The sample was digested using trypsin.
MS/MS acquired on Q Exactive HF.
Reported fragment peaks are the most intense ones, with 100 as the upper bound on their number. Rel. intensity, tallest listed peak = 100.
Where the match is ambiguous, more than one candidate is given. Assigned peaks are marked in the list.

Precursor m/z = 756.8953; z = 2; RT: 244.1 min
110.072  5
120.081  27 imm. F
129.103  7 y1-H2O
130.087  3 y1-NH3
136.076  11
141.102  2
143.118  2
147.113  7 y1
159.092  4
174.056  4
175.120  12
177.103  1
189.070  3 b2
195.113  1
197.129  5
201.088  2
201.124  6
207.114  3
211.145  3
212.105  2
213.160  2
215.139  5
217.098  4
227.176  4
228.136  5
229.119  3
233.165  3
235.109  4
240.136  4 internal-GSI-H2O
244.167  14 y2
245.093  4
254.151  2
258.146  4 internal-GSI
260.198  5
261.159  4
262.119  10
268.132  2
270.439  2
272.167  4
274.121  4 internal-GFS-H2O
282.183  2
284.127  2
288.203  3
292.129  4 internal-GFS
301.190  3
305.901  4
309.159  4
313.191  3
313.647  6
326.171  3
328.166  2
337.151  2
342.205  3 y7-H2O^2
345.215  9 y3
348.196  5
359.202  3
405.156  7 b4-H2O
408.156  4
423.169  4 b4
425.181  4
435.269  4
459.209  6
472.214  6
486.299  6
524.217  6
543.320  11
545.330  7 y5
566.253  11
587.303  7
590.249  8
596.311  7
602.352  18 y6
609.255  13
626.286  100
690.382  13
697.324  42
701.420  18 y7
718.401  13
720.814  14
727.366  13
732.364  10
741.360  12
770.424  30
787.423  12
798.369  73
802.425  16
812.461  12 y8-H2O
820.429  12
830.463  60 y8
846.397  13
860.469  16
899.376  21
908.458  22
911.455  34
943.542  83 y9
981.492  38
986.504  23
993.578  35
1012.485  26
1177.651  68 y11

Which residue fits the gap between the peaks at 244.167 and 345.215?
It works out to 101.048, which fits threonine (T) (residue mass 101.048).

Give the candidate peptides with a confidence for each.
MGFSFLEVGSITPK
Estimated confidence: 99%